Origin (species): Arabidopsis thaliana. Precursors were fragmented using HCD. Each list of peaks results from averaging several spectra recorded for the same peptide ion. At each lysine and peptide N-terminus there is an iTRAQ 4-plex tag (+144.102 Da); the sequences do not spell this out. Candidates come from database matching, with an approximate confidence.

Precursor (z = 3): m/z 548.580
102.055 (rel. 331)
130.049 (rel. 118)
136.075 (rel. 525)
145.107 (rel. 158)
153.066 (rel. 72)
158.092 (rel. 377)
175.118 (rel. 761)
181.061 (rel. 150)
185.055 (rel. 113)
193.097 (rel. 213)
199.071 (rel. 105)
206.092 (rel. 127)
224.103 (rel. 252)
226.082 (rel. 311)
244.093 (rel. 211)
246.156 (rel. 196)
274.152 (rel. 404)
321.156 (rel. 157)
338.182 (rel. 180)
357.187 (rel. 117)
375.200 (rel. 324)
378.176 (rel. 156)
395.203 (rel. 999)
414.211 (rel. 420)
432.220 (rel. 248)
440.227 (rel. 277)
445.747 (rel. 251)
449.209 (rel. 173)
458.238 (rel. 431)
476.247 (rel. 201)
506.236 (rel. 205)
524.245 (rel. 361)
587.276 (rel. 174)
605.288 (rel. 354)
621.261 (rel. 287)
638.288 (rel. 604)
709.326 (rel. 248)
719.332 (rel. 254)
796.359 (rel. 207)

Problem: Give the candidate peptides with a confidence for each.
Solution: ETTENESANEGYR
Assignment confidence: very high, 99%

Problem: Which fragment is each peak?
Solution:
175.118 → y1 +R
338.182 → y2 +Y
395.203 → y3 +G
524.245 → y4 +E
638.288 → y5 +N
709.326 → y6 +A
796.359 → y7 +S
274.152 → b1 +E
375.200 → b2 +T
476.247 → b3 +T
605.288 → b4 +E
719.332 → b5 +N
158.092 → y1-NH3
321.156 → y2-NH3
378.176 → y3-NH3
506.236 → y4-H2O
621.261 → y5-NH3
357.187 → b2-H2O
458.238 → b3-H2O
587.276 → b4-H2O
246.156 → a1
226.082 → internal EN-H2O
244.093 → internal EN
102.055 → imm E
136.075 → imm Y
145.107 → tag ion

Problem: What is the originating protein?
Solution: Photosystem II protein D1 (psbA, P83755), residues 226 to 238.

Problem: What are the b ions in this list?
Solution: b1, b2, b3, b4 and b5.